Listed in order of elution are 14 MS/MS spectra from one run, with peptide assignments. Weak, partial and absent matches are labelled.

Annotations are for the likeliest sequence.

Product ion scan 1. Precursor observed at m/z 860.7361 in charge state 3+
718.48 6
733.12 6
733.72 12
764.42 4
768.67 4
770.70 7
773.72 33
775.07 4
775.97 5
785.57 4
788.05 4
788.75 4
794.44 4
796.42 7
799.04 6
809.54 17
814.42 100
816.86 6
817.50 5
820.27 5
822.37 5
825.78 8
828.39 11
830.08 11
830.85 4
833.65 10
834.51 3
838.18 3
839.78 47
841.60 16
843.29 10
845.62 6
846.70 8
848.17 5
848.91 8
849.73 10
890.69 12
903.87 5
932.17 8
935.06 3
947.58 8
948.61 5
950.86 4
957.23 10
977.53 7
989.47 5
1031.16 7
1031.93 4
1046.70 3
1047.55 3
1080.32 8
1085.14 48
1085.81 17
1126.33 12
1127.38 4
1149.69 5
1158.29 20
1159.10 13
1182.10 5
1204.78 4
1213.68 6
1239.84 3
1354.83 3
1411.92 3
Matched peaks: 718.48 [y6]; 833.65 [y7 +D]; 989.47 [y9 +VG]; 957.23 [y17++]; 1158.29 [y21++]; 796.42 [b14++]; 932.17 [b17++ +VGD]; 828.39 [a8]
Matches: {"HQGVM(ox)VGMGQK(cam)DSYVGDEAQSKR": "doubtful", "(cam)-HQGVM(ox)VGMGQKDSYVGDEAQSKR": "doubtful", "HQGVM(ox)VGM(cam)GQKDSYVGDEAQSKR": "doubtful", "HQGVM(ox)VGMGQKD(cam)SYVGDEAQSKR": "doubtful"}

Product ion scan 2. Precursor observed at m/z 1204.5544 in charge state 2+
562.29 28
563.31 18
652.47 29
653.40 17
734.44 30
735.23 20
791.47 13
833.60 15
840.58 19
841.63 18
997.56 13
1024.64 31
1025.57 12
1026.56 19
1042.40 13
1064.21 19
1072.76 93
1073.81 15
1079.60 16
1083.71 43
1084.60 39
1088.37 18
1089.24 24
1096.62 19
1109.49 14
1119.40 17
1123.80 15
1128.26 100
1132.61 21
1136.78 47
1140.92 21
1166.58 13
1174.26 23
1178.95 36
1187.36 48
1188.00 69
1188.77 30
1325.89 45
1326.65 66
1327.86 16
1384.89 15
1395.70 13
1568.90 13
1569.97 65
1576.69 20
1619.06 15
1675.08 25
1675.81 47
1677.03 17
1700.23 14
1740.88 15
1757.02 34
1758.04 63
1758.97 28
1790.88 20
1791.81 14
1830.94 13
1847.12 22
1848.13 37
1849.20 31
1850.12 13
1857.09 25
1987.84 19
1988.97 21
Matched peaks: 562.29 [y5]; 734.44 [y7 +GD]; 833.60 [y8 +V]; 1083.71 [y10 +SY]; 1568.90 [y14]; 1757.02 [y16 +GM]; 652.47 [b6]; 840.58 [b8 +GM]; 1325.89 [b12]; 1675.08 [b15 +SYV]; 1847.12 [b17 +GD]; 1088.37 [b20++ +EAQ]; 1395.70 [b13-NH3]; 997.56 [a10]
Matches: {"HQGVMVGMGQK(cam)DSYVGDEAQSK": "doubtful", "HQGVMVGMGQKD(cam)SYVGDEAQSK": "doubtful"}

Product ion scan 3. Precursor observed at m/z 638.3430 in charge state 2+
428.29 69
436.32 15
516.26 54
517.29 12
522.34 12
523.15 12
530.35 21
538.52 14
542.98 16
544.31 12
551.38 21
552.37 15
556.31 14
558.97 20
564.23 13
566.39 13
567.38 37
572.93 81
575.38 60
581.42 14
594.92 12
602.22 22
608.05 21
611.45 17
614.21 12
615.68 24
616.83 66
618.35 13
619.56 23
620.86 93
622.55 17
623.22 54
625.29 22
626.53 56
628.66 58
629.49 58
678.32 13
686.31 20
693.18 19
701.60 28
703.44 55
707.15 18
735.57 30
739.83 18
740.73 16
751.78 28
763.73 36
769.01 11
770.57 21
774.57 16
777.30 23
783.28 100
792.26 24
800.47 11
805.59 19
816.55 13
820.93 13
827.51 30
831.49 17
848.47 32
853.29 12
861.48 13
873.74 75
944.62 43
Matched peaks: 428.29 [y4]; 575.38 [y5 +F]; 703.44 [y6 +Q]; 816.55 [y7 +L]; 944.62 [y9 +AG]; 594.92 [y11++ +SR(cit)]; 848.47 [b8]; 556.31 [b6-NH3]; 831.49 [b8-NH3]; 551.38 [y10++ or b11++]
Matches: {"SSR(cit)AGLQFPVGR": "fairly confident"}
Monoisotopic mass: 1274.6731 Da

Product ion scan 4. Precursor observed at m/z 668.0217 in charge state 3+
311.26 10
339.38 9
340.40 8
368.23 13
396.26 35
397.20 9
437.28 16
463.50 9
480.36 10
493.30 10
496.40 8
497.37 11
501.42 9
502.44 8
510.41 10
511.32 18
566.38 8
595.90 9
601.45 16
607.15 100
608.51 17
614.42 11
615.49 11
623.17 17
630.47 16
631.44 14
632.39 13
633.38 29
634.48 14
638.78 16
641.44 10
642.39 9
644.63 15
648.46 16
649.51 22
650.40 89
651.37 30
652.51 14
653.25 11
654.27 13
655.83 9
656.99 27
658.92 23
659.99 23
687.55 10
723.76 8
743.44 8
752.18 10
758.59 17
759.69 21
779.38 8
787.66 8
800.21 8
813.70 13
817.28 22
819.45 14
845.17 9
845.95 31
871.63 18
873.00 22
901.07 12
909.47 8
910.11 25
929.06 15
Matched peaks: 501.42 [y4]; 758.59 [y6 +QE]; 759.69 [y12++]; 817.28 [y13++ +D]; 909.47 [y14++ +K(cam)]; 607.15 [y14+++]; 614.42 [b5]; 743.44 [b6 +E]; 623.17 [b10++]; 630.47 [y5 or y10++]; 871.63 [y7 or b7]
Matches: {"ALK(cam)DEEKMELQEIQLK": "doubtful", "ALKDEEKM(cam)ELQEIQLK": "doubtful", "ALKDEEK(cam)MELQEIQLK": "doubtful", "ALKDE(cam)EKMELQEIQLK": "doubtful"}

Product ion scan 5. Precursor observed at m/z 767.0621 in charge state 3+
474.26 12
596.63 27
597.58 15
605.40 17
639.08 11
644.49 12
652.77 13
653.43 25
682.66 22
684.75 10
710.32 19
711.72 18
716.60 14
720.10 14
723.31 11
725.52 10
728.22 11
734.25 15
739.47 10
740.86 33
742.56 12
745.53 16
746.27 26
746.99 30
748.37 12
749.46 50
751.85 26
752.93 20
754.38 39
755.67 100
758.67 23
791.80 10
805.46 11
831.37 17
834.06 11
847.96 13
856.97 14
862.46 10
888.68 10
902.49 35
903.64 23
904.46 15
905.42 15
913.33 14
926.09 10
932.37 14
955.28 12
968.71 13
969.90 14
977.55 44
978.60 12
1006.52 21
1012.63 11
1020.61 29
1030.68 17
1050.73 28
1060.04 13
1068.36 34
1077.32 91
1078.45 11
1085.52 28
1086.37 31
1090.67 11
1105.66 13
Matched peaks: 474.26 [y3 +WLR]; 716.60 [y5 +LE]; 831.37 [y6 +D]; 902.49 [y7 +A]; 1030.68 [y8 +K]; 682.66 [y11++ +AVY]; 968.71 [y16++]; 1085.52 [y18++ +AY]; 605.40 [b5]; 1006.52 [b9]; 1105.66 [b10 +V]; 903.64 [y7 M+1]
Matches: {"KAYELQSDAVYKADLEWLR picked at isotope +1": "fairly confident"}
Monoisotopic mass: 2297.1692 Da

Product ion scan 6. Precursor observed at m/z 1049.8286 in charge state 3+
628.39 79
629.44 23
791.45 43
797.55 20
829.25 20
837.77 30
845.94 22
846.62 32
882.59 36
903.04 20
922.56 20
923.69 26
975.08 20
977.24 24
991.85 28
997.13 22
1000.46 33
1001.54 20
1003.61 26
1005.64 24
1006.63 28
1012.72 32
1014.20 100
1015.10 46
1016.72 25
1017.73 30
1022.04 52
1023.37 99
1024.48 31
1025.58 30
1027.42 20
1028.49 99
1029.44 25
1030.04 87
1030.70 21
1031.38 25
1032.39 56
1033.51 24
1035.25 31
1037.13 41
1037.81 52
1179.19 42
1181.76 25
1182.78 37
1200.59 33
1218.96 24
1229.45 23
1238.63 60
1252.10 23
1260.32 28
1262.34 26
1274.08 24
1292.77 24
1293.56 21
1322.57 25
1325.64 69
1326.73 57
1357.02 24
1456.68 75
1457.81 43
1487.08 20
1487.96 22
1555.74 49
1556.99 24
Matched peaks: 628.39 [y6]; 791.45 [y7 +Y]; 922.56 [y8 +M]; 1023.37 [y9 +T]; 1238.63 [y12 +GGT]; 1325.64 [y13 +S]; 1456.68 [y14 +M]; 1555.74 [y15 +V]; 1322.57 [y24++]; 846.62 [b14++]; 1012.72 [b18++]; 1179.19 [b21++ +TTM]; 1487.08 [b27++]; 991.85 [b27+++]; 903.04 [b15-H2O++]; 975.08 [b17-H2O++]; 1003.61 [b18-H2O++]; 1000.46 [b8-NH3 or y19-H2O++]; 629.44 [y6 M+1]; 1024.48 [y9 M+1]; 1326.73 [y13 M+1]; 1457.81 [y14 M+1]
Matches: {"C(cam)DIDIR(cit)KDLYANNVMSGGTTMYPGIADR": "tentative", "C(cam)DIDIRKDLYAN(deam)NVMSGGTTMYPGIADR": "doubtful", "C(cam)DIDIRKDLYANNVMSGGTTMYPGIADR picked at isotope +1": "doubtful", "C(cam)DIDIRKDLYANN(deam)VMSGGTTMYPGIADR": "doubtful"}

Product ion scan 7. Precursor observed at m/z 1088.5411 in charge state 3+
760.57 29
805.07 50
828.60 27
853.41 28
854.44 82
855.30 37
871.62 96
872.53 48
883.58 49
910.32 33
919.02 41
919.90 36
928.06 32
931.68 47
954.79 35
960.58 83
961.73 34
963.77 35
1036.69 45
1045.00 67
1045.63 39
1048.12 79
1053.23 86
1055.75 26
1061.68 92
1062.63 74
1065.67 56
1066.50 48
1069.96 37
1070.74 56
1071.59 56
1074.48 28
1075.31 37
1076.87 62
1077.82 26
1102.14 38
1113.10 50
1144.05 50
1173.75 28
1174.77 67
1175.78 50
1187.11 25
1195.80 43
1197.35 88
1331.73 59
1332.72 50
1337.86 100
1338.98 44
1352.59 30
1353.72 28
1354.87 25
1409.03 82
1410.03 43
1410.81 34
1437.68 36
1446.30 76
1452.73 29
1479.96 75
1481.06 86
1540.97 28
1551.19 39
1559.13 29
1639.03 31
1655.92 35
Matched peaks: 760.57 [y7]; 960.58 [y9 +SL]; 1061.68 [y10 +T]; 1174.77 [y11 +L]; 1337.86 [y12 +Y]; 1409.03 [y13 +A]; 1479.96 [y14 +A]; 1540.97 [b14]; 1655.92 [b15 +D]; 828.60 [b15++]; 928.06 [b17++ +KA]; 963.77 [b18++ +A]; 1045.00 [b19++ +Y]; 1195.80 [b22++ +LTS]; 1452.73 [b13-NH3]; 853.41 [b7-H2O or y16-H2O++]; 1559.13 [b29++ or y29-H2O++]; 961.73 [y9 M+1]; 1062.63 [y10 M+1]; 1175.78 [y11 M+1]; 1338.98 [y12 M+1]; 1410.03 [y13 M+1]
Matches: {"QREEQAEPDGTEVADKAAYLTSLNSADLLK picked at isotope +1": "tentative"}

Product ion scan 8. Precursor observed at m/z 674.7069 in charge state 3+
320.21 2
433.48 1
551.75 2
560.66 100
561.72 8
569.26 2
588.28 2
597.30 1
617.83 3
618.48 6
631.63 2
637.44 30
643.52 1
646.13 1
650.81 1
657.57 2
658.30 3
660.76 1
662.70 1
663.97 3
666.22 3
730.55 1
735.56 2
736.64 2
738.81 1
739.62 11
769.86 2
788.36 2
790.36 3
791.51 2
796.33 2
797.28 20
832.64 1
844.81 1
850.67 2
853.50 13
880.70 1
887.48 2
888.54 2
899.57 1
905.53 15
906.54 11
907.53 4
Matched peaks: none made
Matches: none found

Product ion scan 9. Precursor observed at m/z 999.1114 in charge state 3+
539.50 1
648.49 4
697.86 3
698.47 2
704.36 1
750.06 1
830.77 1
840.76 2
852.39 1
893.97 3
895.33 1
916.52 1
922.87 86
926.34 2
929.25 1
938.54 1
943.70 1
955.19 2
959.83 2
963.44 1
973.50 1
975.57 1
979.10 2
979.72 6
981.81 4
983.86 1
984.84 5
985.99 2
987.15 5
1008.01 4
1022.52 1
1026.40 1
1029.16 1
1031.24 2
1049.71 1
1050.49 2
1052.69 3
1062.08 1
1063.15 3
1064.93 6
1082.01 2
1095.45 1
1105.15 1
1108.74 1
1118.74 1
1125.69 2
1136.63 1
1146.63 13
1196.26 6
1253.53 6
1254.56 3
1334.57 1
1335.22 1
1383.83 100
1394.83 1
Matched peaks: 648.49 [y11++]; 697.86 [y12++ +V]; 1064.93 [y18++]; 1146.63 [y19++ +Y]; 1196.26 [y20++ +V]; 1253.53 [y21++ +D]; 1383.83 [y23++ +PY]; 922.87 [y23+++]
Matches: {"TQPYDVYDQ(deam)VEFDVPIGSRGDC(cam)YDR": "leaning"}

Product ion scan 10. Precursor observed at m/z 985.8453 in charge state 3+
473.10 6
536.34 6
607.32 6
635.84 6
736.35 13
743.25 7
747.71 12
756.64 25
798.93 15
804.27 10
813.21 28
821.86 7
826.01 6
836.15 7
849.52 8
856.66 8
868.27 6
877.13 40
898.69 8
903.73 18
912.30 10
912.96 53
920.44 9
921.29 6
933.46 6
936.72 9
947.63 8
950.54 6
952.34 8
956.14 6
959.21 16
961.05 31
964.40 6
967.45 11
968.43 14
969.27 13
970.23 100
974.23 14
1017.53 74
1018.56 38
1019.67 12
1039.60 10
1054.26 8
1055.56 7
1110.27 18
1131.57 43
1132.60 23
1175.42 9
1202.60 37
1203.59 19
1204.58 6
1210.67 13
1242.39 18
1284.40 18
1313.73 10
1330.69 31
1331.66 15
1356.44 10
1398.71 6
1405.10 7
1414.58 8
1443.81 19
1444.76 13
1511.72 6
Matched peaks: 536.34 [y5]; 607.32 [y6 +A]; 736.35 [y7 +E]; 849.52 [y8 +L]; 920.44 [y9 +A]; 1017.53 [y10 +P]; 1132.60 [y11 +N(deam)]; 1203.59 [y12 +A]; 1331.66 [y13 +Q]; 1242.39 [y24++]; 473.10 [b4]; 635.84 [b12++]; 1398.71 [b13 +Q]; 1511.72 [b14 +I]; 756.64 [b14++]; 813.21 [b15++ +I]; 877.13 [b16++ +Q]; 912.96 [b17++ +A]; 970.23 [b18++ +N(deam)]; 1054.26 [b20++ +PA]; 1175.42 [b22++ +LE]; 1210.67 [b23++ +A]; 1284.40 [b24++ +F]; 1313.73 [y13-H2O]; 961.05 [b18-H2O++]; 921.29 [y9 M+1]; 1204.58 [y12 M+1]
Matches: {"KDQTPGKGTLEDQIIQAN(deam)PALEAFGNAK": "tentative", "KDQTPGKGTLEDQIIQ(deam)ANPALEAFGNAK": "doubtful", "KDQTPGKGTLEDQ(deam)IIQANPALEAFGNAK": "doubtful"}

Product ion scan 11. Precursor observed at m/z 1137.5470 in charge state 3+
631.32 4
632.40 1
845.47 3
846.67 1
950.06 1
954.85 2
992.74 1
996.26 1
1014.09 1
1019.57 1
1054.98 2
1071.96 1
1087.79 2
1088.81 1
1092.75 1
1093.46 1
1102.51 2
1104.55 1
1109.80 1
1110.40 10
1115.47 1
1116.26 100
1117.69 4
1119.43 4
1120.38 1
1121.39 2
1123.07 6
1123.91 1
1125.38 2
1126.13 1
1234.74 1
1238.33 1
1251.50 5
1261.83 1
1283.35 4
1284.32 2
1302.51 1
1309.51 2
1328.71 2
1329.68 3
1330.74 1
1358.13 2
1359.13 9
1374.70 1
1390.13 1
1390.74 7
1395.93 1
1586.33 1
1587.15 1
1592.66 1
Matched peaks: 631.32 [y6]; 845.47 [y8 +VD]; 954.85 [y17++]; 1119.43 [y20++ +EAE]; 1390.74 [b23++]; 1110.40 [y20-H2O++]; 632.40 [y6 M+1]; 846.67 [y8 M+1]
Matches: {"LQEEM(ox)LQREEAESTLQ(deam)SFRQDVDNASLAR": "tentative", "LQEEM(ox)LQREEAESTLQSFRQDVDNASLAR picked at isotope +1": "doubtful", "LQEEM(ox)LQREEAESTLQSFRQ(deam)DVDNASLAR": "doubtful", "LQEEM(ox)LQREEAESTLQSFRQDVDN(deam)ASLAR": "doubtful"}

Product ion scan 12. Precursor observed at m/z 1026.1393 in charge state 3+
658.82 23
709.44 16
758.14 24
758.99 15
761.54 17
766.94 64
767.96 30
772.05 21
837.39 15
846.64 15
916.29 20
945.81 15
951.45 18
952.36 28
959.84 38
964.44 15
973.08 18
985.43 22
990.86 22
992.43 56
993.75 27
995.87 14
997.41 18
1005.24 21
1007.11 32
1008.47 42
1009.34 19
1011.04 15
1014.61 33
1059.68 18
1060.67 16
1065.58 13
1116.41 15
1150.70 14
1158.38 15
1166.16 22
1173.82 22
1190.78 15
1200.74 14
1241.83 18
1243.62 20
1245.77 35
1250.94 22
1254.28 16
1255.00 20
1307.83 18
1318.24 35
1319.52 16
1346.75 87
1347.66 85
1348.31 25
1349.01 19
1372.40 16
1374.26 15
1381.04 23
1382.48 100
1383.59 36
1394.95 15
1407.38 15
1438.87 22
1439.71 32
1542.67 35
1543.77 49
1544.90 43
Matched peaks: 761.54 [y7]; 945.81 [y17++]; 1255.00 [y22++]; 837.39 [y22+++]; 1319.52 [y23++ +Q]; 1439.71 [y26++ +LAG]; 992.43 [y27+++ +P]; 709.44 [b13++]; 766.94 [b14++ +D]; 1158.38 [b21++]; 1065.58 [y10-NH3]
Matches: {"TPLAGQQFTSRDDDPYCVACFGELFAPK": "leaning"}

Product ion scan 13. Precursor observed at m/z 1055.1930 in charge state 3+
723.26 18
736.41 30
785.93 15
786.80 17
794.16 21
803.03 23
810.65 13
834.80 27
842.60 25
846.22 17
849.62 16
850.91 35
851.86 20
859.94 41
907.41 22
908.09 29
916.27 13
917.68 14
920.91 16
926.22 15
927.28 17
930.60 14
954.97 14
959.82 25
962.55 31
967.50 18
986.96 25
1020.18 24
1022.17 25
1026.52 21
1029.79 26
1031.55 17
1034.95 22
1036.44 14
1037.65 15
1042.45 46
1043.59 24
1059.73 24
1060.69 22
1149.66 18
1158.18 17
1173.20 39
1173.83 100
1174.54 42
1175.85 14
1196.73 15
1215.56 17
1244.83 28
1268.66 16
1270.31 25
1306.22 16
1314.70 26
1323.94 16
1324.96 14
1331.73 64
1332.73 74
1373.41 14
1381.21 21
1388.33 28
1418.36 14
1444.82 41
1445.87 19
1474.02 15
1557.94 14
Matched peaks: 736.41 [y7]; 849.62 [y8 +L]; 1059.73 [y10 +PL]; 1173.83 [y11 +N]; 1244.83 [y12 +A]; 1331.73 [y13 +S]; 1444.82 [y14 +I]; 1557.94 [y15 +I]; 1022.17 [y19++]; 859.94 [b16++]; 1215.56 [b12-H2O]; 850.91 [b16-H2O++]; 962.55 [y9 or b9]; 1445.87 [y14 M+1]
Matches: {"EEATSGKMQGTLEDQIISANPLLEAFGNAK picked at isotope +1": "leaning", "EEATSGKMQGTLEDQIISAN(deam)PLLEAFGNAK": "doubtful"}

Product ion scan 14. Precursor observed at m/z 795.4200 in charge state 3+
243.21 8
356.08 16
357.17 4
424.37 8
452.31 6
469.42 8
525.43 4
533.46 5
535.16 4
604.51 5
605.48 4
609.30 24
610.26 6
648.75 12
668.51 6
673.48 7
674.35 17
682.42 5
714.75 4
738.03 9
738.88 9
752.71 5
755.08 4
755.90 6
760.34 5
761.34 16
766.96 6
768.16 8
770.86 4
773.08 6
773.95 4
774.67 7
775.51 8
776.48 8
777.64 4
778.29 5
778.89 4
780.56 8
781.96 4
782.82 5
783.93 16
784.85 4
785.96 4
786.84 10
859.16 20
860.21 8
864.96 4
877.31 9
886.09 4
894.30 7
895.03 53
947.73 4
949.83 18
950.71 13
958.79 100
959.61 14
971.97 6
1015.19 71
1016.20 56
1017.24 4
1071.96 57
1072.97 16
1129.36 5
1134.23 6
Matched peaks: 533.46 [y4]; 775.51 [y6 +LE]; 947.73 [y8 +AT]; 609.30 [y10++ +LR]; 673.48 [y11++ +E]; 738.03 [y12++ +E]; 859.16 [y14++ +EI]; 958.79 [y16++ +QA]; 1015.19 [y17++ +L]; 1071.96 [y18++ +L]; 243.21 [b2 +(cam)-AN]; 356.08 [b3 +L]; 469.42 [b4 +L]; 668.51 [b6 +QA]; 755.08 [b13++]; 949.83 [y16-H2O++]; 452.31 [b4-NH3]; 780.56 [b7-NH3]; 357.17 [b3 M+1]
Matches: {"(cam)-ANLLQAEIEELRATLEQTER": "leaning"}

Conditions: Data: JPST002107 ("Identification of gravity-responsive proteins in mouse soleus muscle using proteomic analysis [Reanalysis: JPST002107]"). The sample is from Mus musculus. Protein digestion was performed with trypsin. Spectra from LTQ Orbitrap Elite, fragmentation method CID. Expect fragment mass errors of up to 0.5 m/z.